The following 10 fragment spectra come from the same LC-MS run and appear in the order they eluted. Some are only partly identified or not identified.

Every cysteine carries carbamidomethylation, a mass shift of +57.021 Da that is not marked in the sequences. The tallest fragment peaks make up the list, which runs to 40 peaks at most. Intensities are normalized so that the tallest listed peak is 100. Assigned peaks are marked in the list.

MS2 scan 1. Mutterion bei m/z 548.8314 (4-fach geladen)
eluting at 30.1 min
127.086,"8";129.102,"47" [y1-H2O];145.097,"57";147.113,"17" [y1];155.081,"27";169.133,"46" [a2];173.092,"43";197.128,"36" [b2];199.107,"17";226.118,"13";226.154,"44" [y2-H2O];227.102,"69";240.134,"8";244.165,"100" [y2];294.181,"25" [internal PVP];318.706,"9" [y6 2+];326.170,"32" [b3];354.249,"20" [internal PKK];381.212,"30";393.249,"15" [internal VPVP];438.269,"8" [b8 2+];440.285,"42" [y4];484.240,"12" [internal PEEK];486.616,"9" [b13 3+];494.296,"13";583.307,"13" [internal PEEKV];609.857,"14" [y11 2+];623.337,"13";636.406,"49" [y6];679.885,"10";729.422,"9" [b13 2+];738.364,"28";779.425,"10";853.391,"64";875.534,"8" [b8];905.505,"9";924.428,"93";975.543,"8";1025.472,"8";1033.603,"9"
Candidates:
* VPEVPKKPVPEEKVPVPVPK (90%)

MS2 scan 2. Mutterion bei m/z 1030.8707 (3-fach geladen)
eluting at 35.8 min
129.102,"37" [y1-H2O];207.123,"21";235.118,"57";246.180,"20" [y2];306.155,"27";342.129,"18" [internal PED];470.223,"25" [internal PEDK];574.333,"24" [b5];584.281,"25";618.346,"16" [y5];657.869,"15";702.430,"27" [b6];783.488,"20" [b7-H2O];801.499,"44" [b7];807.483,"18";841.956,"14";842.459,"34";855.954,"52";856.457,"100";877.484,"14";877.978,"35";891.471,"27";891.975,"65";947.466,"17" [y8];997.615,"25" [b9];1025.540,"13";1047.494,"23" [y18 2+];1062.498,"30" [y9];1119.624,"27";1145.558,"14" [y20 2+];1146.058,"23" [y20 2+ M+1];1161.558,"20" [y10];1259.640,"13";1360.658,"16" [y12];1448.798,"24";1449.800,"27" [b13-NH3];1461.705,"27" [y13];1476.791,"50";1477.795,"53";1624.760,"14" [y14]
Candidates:
* KFNALKVPVPEDKYTAQVDAEEKEDVK (90%)

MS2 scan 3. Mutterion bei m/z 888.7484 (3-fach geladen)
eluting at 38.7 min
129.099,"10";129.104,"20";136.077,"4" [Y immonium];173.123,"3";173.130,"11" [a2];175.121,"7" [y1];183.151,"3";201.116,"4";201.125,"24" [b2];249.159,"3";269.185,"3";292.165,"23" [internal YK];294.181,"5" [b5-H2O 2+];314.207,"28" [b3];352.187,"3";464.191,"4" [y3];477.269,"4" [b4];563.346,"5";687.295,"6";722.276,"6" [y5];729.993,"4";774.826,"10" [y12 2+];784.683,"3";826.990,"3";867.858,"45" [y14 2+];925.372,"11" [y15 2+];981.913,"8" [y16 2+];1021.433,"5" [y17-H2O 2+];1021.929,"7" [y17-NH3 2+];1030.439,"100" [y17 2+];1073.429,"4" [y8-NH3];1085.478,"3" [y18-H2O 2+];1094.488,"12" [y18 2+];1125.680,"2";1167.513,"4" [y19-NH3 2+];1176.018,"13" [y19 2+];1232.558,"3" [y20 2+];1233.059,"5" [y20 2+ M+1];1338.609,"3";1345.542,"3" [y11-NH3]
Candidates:
* SLIYKPLDGEWGTNPRDEECER (99%)

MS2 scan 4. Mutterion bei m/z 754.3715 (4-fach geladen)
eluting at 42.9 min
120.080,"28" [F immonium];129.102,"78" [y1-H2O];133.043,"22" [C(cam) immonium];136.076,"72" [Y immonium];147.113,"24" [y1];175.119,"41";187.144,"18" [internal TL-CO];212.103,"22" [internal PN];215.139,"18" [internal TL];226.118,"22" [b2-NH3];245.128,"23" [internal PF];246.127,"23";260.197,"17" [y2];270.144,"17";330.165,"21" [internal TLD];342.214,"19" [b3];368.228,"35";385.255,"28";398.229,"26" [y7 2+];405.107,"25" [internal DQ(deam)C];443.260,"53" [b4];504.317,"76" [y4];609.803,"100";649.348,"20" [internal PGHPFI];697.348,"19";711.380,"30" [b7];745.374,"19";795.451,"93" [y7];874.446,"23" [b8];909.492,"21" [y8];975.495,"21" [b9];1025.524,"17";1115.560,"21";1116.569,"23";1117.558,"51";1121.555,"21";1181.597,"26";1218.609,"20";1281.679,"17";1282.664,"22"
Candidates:
* NKVTPNGYTLDQ(deam)CIQTGVDNPGHPFIK (30%)
* NKVTPNGYTLDQCIQ(deam)TGVDNPGHPFIK (30%)
* NKVTPNGYTLDQCIQTGVDN(deam)PGHPFIK (20%)
* NKVTPNGYTLDQCIQTGVDNPGHPFIK as its M+1 isotope (5%)

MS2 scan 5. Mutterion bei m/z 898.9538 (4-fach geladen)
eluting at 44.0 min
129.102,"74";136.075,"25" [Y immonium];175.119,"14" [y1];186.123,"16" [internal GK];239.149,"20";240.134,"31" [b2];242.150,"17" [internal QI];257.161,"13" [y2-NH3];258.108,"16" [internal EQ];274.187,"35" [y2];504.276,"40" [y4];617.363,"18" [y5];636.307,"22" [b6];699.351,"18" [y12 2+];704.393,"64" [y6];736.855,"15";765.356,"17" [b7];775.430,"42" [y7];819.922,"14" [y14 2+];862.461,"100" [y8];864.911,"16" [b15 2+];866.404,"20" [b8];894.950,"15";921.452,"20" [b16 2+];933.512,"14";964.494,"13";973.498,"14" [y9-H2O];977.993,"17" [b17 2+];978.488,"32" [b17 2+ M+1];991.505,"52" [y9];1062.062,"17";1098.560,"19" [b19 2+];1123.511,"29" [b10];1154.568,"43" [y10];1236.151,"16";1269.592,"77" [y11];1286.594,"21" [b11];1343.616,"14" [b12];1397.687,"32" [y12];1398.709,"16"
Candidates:
* (pyro)-QKASTHETWAYGKEQILLQKDYESASLTEVR (99%)

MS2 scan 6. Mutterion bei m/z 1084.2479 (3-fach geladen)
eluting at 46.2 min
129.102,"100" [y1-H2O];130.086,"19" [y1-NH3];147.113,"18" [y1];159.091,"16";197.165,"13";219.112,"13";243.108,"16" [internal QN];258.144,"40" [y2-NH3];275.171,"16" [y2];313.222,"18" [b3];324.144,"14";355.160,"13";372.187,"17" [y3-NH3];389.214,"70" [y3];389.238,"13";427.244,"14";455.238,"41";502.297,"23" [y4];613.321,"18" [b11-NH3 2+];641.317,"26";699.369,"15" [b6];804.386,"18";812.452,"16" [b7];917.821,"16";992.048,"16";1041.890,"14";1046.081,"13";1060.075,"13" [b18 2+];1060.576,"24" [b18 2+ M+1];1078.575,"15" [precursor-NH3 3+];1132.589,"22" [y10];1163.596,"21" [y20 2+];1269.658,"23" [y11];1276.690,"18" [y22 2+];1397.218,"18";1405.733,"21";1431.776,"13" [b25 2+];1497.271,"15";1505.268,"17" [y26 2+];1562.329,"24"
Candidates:
* KLAEQELIETSERVQ(deam)LLHSQNTSLINQK (90%)

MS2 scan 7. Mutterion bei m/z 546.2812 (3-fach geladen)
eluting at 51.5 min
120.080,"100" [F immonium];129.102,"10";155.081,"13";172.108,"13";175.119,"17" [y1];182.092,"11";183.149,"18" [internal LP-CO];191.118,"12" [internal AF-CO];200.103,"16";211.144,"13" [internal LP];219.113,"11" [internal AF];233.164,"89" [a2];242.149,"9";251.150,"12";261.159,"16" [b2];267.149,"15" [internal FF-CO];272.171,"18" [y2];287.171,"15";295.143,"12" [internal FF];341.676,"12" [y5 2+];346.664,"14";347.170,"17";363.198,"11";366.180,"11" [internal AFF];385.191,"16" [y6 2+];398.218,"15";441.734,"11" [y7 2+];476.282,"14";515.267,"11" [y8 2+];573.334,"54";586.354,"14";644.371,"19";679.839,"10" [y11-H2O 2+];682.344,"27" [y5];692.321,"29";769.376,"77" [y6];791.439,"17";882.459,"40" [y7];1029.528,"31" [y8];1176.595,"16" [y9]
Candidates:
* FLQ(deam)AFFISHCLPR (95%)

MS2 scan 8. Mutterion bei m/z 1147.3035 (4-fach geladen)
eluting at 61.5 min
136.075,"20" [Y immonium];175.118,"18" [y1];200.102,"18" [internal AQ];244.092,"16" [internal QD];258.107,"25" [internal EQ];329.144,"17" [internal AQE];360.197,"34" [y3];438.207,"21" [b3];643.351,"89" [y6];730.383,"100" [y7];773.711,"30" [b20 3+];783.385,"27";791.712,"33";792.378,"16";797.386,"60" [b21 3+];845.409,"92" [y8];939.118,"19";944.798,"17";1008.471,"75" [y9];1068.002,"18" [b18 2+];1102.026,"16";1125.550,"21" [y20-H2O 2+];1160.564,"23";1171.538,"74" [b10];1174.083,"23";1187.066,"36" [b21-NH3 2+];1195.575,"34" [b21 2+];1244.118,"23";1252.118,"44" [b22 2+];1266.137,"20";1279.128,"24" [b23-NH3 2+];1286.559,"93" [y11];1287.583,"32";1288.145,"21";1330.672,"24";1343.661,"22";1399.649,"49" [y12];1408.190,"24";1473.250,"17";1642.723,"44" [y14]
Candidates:
* (carb)-KHEAFESDLAAHQDRVEQIAAIAQELNELDYYDSPSVNAR (90%)

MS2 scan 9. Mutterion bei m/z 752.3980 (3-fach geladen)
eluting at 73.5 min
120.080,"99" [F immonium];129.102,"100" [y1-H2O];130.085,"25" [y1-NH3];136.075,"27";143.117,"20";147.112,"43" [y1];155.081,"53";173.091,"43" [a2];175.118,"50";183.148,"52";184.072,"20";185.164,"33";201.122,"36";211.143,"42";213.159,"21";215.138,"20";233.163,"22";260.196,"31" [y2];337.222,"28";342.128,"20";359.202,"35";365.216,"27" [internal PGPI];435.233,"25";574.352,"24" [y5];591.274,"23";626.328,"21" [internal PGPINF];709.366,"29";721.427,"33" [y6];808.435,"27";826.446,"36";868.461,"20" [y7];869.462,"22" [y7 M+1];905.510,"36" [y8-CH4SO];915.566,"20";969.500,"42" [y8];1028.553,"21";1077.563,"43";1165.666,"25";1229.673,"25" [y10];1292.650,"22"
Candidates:
* EAPGPINFTVFLTM(ox)FGEKLK (90%)

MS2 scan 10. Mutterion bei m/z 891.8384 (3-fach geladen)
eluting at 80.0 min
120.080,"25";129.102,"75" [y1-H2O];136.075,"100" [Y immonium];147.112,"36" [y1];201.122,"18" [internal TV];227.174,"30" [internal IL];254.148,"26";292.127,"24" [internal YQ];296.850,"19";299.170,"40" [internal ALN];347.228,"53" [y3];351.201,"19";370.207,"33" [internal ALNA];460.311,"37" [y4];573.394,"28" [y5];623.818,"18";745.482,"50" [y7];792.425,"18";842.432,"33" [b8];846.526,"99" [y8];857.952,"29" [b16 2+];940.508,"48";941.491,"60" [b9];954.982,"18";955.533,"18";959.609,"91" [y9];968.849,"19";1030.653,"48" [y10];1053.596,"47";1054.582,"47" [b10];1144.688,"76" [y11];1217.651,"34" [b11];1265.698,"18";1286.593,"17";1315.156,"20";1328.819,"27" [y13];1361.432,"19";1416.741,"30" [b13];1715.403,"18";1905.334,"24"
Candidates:
* VKLDQ(deam)AGEVLYQALNAITTAILTVK (98%)

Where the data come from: The sample material stems from Homo sapiens. Sample conditions: clinical group: histologically normal; time: fetal; material: heart; extract: basic reversed-phase peptide fractionation; method: basic reversed-phase fractionation, LTQ Orbitrap Elite; fraction: 02. For digestion, trypsin was used. MS/MS fragmentation: HCD.